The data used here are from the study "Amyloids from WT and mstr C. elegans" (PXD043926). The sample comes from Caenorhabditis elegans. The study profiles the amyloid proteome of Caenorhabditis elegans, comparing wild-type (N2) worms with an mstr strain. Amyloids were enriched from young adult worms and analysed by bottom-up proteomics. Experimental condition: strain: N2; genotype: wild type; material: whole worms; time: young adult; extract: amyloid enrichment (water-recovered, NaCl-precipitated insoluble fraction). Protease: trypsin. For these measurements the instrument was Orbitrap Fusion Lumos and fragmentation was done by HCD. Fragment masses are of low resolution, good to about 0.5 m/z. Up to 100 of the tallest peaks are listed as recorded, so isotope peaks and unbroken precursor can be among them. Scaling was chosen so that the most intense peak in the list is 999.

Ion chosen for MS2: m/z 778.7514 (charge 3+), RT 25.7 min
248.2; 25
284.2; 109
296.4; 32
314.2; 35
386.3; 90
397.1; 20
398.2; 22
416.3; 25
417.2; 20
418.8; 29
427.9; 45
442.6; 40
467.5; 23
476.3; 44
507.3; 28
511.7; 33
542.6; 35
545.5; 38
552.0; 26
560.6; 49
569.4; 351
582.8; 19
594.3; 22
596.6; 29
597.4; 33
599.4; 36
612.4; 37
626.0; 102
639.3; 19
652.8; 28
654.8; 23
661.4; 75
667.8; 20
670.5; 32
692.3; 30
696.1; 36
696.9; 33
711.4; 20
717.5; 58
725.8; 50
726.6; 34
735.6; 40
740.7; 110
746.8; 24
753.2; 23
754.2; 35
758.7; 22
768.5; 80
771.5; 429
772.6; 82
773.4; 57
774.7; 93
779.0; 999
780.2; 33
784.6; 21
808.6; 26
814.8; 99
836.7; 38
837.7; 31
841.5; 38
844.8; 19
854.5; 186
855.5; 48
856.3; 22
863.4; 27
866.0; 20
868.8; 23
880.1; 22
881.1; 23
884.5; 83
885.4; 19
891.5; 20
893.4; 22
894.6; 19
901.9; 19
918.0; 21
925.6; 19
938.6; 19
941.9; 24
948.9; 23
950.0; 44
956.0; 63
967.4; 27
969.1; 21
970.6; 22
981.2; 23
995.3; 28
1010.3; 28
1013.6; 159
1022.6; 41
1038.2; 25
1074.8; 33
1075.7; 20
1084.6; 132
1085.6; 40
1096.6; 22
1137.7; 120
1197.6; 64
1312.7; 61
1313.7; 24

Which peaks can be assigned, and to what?
* 771.5 = y6+
* 569.4 = b11++
* 854.5 = b8+
* 1013.6 = y8+
* 1084.6 = y9+
* 1137.7 = b11+
* 740.7 = y13++ or b7+
* 626.0 = b12++
* 386.3 = y6++
* 884.5 = y7+
* 772.6 = y6+ isotope
* 661.4 = b13++
* 1197.6 = y10+
* 1312.7 = y11+
* 725.8 = b14++
* 855.5 = b8+ isotope
* 427.9 = b8++
* 476.3 = b9++
* 1022.6 = b10+
* 1085.6 = y9+ isotope
* 545.5 = y4+
* 612.4 = b6+
* 599.4 = y10++
* 507.3 = y8++
* 416.3 = y3+
* 1313.7 = y11+ isotope
* 594.3 = b6-H2O+
* 885.4 = y7+ isotope

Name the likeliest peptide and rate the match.
- EGVRVAQNPADLAELPEEKIR | 99%

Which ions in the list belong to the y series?
y3, y4, y6, y7, y8, y9, y10 and y11.

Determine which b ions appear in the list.
b6, b8, b9, b10, b11, b12, b13 and b14.